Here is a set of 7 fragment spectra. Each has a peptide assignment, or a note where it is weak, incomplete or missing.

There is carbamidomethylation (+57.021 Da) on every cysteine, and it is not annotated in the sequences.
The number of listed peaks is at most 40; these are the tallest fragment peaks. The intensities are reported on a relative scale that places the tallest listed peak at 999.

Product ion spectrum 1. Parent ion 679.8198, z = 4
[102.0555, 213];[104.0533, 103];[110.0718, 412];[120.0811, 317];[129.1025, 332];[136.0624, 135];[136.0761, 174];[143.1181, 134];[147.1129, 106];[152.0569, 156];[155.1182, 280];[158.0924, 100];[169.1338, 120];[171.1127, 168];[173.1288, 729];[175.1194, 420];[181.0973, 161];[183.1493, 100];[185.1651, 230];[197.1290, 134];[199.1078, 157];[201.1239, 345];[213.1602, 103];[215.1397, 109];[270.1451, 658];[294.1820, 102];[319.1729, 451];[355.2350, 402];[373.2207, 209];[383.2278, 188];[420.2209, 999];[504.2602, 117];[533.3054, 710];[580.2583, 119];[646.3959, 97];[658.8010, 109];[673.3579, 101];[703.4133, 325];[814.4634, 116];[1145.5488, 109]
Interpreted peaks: -
Plausible peptides: unassigned

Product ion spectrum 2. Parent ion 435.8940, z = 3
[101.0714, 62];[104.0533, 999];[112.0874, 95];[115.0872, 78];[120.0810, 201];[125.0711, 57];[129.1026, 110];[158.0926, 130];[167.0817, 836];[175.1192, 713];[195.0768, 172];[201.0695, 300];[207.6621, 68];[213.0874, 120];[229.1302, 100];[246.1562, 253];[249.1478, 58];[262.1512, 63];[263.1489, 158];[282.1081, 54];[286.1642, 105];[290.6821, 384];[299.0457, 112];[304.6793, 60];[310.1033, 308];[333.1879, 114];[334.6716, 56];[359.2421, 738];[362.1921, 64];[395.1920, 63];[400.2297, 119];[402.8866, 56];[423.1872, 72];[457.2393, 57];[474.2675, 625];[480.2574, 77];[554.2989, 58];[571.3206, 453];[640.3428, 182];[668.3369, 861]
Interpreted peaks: -
Plausible peptides: none found

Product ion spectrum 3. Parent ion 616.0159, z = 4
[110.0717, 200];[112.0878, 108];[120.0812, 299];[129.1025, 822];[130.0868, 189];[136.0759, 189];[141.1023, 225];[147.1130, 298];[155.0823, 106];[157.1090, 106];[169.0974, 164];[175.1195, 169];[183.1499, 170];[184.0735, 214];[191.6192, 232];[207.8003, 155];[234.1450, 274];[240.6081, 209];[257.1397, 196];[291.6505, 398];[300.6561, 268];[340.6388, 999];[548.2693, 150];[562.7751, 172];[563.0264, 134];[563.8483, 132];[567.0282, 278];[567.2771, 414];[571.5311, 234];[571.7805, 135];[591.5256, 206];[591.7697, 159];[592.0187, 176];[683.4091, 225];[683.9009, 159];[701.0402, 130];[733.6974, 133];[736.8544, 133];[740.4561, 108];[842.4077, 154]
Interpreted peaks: -
Plausible peptides: no confident match

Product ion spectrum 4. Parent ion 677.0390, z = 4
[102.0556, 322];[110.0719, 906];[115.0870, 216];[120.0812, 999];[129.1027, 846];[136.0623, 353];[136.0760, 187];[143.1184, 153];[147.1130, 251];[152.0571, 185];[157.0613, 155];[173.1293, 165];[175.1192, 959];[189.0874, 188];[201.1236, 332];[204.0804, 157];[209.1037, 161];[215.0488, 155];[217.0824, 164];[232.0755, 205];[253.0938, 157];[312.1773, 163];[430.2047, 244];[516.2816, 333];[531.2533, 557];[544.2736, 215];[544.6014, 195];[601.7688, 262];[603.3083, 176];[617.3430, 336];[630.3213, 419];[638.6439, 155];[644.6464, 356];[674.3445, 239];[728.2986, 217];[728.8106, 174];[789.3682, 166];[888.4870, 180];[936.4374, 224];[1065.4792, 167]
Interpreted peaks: -
Plausible peptides: unidentified

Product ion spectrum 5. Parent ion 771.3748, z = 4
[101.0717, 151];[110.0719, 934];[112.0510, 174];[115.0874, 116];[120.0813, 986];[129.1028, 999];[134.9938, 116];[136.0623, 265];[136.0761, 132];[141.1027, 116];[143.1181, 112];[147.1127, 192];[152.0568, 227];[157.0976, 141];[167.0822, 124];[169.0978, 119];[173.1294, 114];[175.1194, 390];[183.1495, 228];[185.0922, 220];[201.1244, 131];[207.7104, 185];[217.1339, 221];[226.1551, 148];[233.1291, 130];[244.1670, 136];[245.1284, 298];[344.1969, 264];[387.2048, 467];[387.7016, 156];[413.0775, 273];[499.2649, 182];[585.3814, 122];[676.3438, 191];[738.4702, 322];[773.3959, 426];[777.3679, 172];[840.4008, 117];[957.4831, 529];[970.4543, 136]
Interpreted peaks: -
Plausible peptides: none found

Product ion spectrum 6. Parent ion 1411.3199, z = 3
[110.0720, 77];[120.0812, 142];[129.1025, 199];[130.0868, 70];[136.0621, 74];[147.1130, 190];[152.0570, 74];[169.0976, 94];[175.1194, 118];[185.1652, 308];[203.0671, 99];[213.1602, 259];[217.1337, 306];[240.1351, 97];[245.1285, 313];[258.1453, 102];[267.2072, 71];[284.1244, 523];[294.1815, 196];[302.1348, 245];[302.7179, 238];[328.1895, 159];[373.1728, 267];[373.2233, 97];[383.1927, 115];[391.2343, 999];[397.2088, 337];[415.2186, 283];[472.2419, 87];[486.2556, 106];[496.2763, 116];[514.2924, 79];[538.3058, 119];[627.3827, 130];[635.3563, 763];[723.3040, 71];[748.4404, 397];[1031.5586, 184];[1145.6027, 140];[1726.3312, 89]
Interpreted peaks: -
Plausible peptides: no peptide assigned

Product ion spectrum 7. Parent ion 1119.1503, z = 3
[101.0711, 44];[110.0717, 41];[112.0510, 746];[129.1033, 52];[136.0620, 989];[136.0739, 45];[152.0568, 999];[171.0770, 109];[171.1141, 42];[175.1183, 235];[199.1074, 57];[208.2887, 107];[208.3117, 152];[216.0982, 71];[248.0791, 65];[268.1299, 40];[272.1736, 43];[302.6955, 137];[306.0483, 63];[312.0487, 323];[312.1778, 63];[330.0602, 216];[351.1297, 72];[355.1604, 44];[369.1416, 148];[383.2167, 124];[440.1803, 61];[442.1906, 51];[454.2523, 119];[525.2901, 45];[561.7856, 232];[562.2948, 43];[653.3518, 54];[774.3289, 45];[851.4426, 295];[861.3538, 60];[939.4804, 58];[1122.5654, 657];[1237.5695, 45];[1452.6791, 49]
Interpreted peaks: -
Plausible peptides: no peptide assigned

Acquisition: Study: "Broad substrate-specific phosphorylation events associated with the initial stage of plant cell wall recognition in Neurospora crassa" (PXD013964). Species sampled: Neurospora crassa. MS instrument: Q Exactive.